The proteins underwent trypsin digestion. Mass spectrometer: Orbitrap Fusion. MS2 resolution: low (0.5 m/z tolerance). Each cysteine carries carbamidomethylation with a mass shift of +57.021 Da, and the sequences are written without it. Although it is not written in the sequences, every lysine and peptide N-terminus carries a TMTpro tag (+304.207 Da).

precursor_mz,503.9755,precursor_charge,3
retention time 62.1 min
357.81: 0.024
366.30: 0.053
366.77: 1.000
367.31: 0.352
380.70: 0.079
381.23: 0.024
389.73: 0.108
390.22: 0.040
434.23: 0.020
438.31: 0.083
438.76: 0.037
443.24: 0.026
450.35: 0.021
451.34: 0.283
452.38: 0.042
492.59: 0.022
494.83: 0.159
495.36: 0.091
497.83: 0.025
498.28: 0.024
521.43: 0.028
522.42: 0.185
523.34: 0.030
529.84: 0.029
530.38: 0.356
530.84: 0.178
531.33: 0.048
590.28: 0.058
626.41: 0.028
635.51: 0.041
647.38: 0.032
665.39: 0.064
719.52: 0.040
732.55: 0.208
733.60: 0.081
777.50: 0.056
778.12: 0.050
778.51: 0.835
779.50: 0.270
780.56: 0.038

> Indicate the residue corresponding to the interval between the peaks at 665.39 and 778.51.
Delta = 113.12; match: leucine or isoleucine (L/I) (residue mass 113.08).

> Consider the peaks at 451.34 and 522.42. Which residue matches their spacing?
A gap of 71.08 fits alanine (A), residue mass 71.04.

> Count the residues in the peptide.
Its length is 9 residues.

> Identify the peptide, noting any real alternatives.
{"DGSTIPIAK": 0.99}

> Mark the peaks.
366.77 (y4^2), 389.73 (b5^2), 438.31 (b6^2), 451.34 (y1), 452.38 (y1 iso1), 494.83 (b7^2), 522.42 (y2), 523.34 (y2 iso1), 530.38 (b8^2), 635.51 (y3), 647.38 (b4-H2O), 665.39 (b4), 732.55 (y4), 733.60 (y4 iso1), 778.51 (b5), 779.50 (b5 iso1)

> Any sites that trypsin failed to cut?
Zero missed sites.